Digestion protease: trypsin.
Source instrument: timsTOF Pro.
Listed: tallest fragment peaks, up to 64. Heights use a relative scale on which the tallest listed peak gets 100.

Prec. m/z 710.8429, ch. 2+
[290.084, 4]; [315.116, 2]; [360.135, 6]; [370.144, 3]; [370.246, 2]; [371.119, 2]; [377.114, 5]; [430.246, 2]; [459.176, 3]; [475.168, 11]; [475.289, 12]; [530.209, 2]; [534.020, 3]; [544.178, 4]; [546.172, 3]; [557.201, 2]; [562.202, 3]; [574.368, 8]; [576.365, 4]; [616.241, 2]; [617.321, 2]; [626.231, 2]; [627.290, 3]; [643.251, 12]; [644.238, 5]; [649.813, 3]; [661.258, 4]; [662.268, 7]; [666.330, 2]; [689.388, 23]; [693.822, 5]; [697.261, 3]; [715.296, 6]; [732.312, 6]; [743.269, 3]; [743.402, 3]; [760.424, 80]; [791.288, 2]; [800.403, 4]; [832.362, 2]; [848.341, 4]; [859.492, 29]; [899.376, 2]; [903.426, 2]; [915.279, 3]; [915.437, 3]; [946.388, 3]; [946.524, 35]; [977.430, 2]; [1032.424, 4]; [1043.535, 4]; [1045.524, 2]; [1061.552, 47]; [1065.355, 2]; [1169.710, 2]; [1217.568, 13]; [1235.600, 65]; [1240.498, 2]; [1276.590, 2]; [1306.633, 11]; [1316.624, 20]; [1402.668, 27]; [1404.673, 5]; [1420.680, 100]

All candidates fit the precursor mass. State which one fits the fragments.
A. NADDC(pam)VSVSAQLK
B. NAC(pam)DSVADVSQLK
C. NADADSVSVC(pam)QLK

NAC(pam)DSVADVSQLK, candidate B. Matched b and y fragment ions: 2 for A, 15 for B and 2 for C.

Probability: 90%
Interpreted peaks: C(pam)D internal at 290.084; b3 at 360.135; y3-H2O at 370.246; C(pam)DS internal at 377.114; y8^2+ at 430.246; b4 at 475.168; y4 at 475.289; b5-H2O at 544.178; b5 at 562.202; b6-H2O at 643.251; b6-NH3 at 644.238; b6 at 661.258; y6 at 689.388; b7 at 732.312; y7-NH3 at 743.402; y7 at 760.424; y8 at 859.492; b9 at 946.388; y9 at 946.524; y10-H2O at 1043.535; y10 at 1061.552; y11 at 1235.600; y12 at 1306.633; precursor at 1420.680